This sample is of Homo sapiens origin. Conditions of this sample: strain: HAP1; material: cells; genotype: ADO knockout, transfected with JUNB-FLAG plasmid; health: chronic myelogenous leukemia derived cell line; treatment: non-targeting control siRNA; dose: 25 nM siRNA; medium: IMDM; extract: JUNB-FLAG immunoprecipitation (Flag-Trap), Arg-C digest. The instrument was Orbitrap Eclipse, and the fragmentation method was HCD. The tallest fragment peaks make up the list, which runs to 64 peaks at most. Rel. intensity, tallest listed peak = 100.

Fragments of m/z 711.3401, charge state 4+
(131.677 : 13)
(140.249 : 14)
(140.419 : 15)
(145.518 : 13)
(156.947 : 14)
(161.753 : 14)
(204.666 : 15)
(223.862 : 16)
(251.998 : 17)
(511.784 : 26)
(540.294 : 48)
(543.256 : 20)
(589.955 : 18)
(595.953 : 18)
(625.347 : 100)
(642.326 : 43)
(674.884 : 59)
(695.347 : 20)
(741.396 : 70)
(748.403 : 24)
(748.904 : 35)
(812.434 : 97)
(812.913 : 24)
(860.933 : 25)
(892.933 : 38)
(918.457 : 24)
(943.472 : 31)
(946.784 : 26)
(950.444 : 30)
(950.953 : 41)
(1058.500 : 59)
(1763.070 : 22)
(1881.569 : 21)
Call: [Acetyl]-AGSREVVAMDC[Carbamidomethyl]EM[Oxidation]VGLGPHRESGLAR
Estimated confidence: strong
Mods: acetylation on the N-terminus, carbamidomethylation on C11 and oxidation on M13
Molecular formula: C115H192N38O40S3
Matched intensity: 78%
Cleavages seen: 12 of 25
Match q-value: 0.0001
Measured neutral mass: 2841.331 Da
Residues the ladder does not order: A1-E5, G15-L16, P18-R26
Peaks accounted for:
* 511.784 = y9++
* 540.294 = y10++ +G
* 625.347 = y12++ +GL
* 674.884 = y13++ +V
* 748.403 = y14++ +M[Oxidation]
* 812.913 = y15++ +E
* 892.933 = y16++ +C[Carbamidomethyl]
* 950.444 = y17++ +D
* 543.256 = b5+
* 642.326 = b6+ +V
* 741.396 = b7+ +V
* 812.434 = b8+ +A
* 943.472 = b9+ +M
* 1058.500 = b10+ +D
* 860.933 = y16-CH4SO++
* 918.457 = y17-CH4SO++
* 695.347 = precursor-CH4SO++++
* 748.904 = y14++ isotope
* 950.953 = y17++ isotope